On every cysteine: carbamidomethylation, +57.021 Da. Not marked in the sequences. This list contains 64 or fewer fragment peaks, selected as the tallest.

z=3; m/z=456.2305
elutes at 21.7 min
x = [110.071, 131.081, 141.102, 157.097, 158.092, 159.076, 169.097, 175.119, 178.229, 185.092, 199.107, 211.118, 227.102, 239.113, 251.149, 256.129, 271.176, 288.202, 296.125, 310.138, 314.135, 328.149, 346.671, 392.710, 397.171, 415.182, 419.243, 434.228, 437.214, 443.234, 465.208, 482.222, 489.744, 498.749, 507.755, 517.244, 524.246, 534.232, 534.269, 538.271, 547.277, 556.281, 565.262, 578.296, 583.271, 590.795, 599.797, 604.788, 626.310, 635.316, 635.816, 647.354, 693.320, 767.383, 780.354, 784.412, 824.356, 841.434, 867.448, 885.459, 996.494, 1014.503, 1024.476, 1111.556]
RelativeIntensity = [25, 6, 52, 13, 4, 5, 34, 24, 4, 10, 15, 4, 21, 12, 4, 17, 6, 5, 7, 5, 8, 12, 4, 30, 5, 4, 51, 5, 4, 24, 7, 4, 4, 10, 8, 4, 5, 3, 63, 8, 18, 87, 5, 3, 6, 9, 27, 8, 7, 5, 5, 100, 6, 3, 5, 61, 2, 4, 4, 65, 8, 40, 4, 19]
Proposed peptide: PASPETHLDMLR 99%
PTMs: none
Molecular formula: C58H95N17O19S
Theoretical neutral mass: 1365.6711 Da
Intensity explained: 94%
Backbone bonds with an ion: 11 of 11
Measured neutral mass: 1365.670 Da
Order not fixed by the main ion series: none
Peaks accounted for:
- imm(H), 110.07
- internal-AS-CO, 131.08
- a2, 141.10
- internal-SP-CO, 157.10
- y1-NH3, 158.09
- internal-AS, 159.08
- b2, 169.10
- y1, 175.12
- internal-SP, 185.09
- internal-PE-CO, 199.11
- internal-TH-CO, 211.12
- internal-PE, 227.10
- internal-TH, 239.11
- internal-HL, 251.15
- b3, 256.13
- y2-NH3, 271.18
- y2, 288.20
- internal-SPE-H2O, 296.13
- internal-PET-H2O, 310.14
- internal-SPE, 314.14
- internal-PET, 328.15
- y6^2+, 392.71
- internal-SPET, 415.18
- y3, 419.24
- y7-H2O^2+, 434.23
- y7^2+, 443.23
- internal-PETH, 465.21
- b5, 482.22
- y8-H2O^2+, 498.75
- y8^2+, 507.76
- y4-NH3, 517.24
- y4, 534.27
- y9-H2O^2+, 547.28
- y9^2+, 556.28
- b6-H2O, 565.26
- internal-PETHL, 578.30
- b6, 583.27
- y10-H2O^2+, 590.80
- y10^2+, 599.80
- y11-H2O^2+, 626.31
- y11^2+, 635.32
- y11^2+ isotope, 635.82
- y5, 647.35
- internal-PETHLD, 693.32
- y6-NH3, 767.38
- y6, 784.41
- y7-H2O, 867.45
- y7, 885.46
- y8-H2O, 996.49
- y8, 1014.50
- y9, 1111.56

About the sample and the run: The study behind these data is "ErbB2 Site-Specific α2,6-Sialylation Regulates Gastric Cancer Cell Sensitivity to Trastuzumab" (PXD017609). organism=Homo sapiens. Experimental condition: material: ErbB2 immunoprecipitate, gel band. Proteolysis was carried out with trypsin. Spectra were acquired by HCD fragmentation; the instrument was Orbitrap Fusion.